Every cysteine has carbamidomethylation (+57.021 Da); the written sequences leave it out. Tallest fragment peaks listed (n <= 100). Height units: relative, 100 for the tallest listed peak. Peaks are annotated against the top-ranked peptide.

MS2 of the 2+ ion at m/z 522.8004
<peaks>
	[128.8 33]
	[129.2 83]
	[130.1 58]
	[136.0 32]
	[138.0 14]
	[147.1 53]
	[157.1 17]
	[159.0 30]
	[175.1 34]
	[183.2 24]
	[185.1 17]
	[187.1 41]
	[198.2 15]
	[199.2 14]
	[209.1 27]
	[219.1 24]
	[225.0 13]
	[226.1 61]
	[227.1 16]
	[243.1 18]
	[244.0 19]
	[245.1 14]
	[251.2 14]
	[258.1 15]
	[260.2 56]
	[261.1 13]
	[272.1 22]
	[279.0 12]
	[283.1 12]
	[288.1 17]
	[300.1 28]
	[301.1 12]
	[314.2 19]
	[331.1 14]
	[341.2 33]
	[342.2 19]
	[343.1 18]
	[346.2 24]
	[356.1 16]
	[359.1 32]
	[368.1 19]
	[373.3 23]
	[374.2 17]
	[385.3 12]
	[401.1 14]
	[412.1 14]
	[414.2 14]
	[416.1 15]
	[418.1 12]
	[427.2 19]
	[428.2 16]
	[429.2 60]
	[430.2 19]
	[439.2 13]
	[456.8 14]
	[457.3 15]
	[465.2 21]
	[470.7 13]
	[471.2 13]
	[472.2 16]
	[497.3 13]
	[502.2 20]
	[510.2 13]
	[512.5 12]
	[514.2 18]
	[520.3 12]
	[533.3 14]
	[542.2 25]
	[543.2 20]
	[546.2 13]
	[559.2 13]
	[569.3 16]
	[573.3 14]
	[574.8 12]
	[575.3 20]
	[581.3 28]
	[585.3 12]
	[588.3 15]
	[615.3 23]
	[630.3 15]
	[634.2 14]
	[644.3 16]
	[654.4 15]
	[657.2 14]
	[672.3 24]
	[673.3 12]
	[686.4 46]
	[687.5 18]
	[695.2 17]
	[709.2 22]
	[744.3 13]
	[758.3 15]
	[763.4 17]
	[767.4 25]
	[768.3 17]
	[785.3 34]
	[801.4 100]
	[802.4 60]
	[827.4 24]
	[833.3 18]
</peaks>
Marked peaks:
* 147.1 = y1
* 226.1 = b2-H2O
* 244.0 = b2
* 260.2 = y2
* 331.1 = a3
* 341.2 = b3-H2O
* 359.1 = b3
* 373.3 = y3
* 412.1 = b4-H2O
* 502.2 = y4
* 615.3 = y5
* 672.3 = b6
* 673.3 = b6 iso1
* 686.4 = y6
* 687.5 = y6 iso1
* 767.4 = b7-H2O
* 785.3 = b7
* 801.4 = y7
* 802.4 = y7 iso1
Suggested sequence: DKDALEILK
Reliability: 0.99
Calculated mass: 1043.5863 Da
Mass error: -0.0 ppm
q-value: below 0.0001

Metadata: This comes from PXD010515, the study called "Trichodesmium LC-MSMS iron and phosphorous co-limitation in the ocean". The sample analysed here came from Trichodesmium erythraeum IMS101. Recorded for this sample: strain: IMS101. Protein cleavage by trypsin. MS instrument: Orbitrap Fusion. Fragment tolerance: 0.5 m/z.